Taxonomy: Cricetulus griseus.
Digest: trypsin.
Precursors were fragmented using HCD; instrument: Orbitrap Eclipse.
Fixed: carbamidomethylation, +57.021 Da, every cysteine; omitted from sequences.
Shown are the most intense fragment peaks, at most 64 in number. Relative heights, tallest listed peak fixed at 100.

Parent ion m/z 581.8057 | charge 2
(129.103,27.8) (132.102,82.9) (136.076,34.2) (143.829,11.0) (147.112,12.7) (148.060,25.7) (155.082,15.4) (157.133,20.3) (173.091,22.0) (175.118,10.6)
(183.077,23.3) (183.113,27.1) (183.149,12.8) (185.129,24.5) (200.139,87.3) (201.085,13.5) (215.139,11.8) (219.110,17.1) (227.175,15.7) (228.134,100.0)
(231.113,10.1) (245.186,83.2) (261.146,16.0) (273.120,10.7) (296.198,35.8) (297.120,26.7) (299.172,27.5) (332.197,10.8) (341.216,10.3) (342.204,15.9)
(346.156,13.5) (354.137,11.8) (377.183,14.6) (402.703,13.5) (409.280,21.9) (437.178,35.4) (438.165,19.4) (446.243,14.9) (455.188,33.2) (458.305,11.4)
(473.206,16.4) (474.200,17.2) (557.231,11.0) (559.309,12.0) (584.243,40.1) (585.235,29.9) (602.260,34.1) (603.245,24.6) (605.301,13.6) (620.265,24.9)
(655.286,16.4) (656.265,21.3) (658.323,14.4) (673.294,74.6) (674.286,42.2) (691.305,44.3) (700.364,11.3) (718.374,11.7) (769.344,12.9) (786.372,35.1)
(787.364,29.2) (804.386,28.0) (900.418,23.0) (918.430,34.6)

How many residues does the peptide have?
Residue count: 11.

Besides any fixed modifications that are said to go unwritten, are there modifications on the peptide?
Modifications to report: none.

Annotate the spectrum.
y1: 132.102
y2: 245.186
b2: 201.085
b6: 620.265
b7: 691.305
b8: 804.386
b9: 918.430
y2-H2O: 227.175
y3-H2O: 341.216
y3-NH3: 342.204
b2-H2O: 183.077
b3-H2O: 297.120
b4-H2O: 354.137
b5-H2O: 455.188
b6-H2O: 602.260
b6-NH3: 603.245
b7-H2O: 673.294
b8-H2O: 786.372
b8-NH3: 787.364
b9-H2O: 900.418
a2: 173.091
AL-CO internal: 157.133
AL internal: 185.129
LN-CO internal: 200.139
FA internal: 219.110
LN internal: 228.134
NGT internal: 273.120
ALN internal: 299.172
FAL internal: 332.197
GTFA internal: 377.183

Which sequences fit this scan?
1. EANGTFALNLL (prob. 0.99)

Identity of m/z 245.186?
The ion observed at m/z 245.186 is y2. It represents the last 2 residues (LL), charge 1+.

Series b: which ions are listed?
b2, b6, b7, b8 and b9.

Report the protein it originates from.
Serpin B6 (LOC100760352, A0A8C2M7B0), residues 27 to 37 (shared; other genes: 1).